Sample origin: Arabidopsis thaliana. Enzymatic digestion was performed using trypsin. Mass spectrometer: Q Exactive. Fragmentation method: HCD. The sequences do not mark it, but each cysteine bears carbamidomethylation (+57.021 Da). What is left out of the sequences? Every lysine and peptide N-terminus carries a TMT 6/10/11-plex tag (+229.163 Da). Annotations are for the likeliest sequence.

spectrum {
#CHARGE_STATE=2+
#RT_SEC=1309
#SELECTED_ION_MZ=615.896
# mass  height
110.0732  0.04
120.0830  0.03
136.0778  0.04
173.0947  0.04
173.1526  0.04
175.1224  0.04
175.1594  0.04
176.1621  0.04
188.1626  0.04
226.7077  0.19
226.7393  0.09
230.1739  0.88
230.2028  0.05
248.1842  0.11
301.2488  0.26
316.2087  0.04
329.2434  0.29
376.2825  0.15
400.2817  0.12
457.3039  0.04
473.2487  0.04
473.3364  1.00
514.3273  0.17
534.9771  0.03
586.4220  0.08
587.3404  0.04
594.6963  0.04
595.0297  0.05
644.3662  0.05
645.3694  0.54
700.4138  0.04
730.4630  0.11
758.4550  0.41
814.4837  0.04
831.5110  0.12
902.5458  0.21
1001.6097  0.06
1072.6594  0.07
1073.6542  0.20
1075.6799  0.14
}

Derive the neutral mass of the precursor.
1229.777 Da, found by subtracting 1.00728 from the m/z and multiplying the difference by 2.

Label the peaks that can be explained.
230.1739 → whole tag
301.2488 → a1
329.2434 → b1
376.2825 → y1
400.2817 → b2
457.3039 → b3
473.3364 → y2
514.3273 → b4
586.4220 → y3
645.3694 → b5
730.4630 → a6
758.4550 → b6
814.4837 → y6-NH3
831.5110 → y6
902.5458 → y7

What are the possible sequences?
VAGGMIPK, 0.99

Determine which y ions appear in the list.
y1, y2, y3, y6 and y7.

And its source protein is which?
Acetylglutamate kinase, chloroplastic (NAGK, Q9SCL7), residues 298 to 305 (shared; other genes: 2).

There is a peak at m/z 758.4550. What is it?
The peak at m/z 758.4550 is b6: the first 6 residues (VAGGMI), charge 1+.

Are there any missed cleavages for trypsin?
Count: 0.